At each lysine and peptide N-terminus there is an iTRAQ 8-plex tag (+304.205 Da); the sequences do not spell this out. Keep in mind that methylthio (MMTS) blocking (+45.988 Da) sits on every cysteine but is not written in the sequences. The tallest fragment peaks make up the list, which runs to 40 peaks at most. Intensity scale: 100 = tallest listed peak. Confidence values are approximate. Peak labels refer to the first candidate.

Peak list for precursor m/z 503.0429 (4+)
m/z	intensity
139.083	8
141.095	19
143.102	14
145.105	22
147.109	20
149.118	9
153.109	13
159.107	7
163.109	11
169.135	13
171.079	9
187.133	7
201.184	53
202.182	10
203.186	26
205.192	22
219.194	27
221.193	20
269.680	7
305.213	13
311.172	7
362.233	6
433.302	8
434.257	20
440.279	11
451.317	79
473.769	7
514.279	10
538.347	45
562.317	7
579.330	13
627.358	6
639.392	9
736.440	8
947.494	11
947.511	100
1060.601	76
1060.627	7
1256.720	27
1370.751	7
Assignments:
451.317 → y1
538.347 → y2
269.680 → y2^2+
639.392 → y3
434.257 → b1
947.511 → b5
1060.601 → b6
579.330 → b7^2+
1256.720 → b8
1370.751 → b9
311.172 → internal-PVN
305.213 → intact tag
Peptide: EIREDLPVNTSK 0.99
Modified residues: only the fixed ones
Calculated mass: 2008.1414 Da
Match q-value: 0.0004

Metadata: The sample comes from Homo sapiens. The sample: strain: Calu-3; material: cells. The enzyme used for digestion was trypsin. MS/MS acquired on TripleTOF 5600.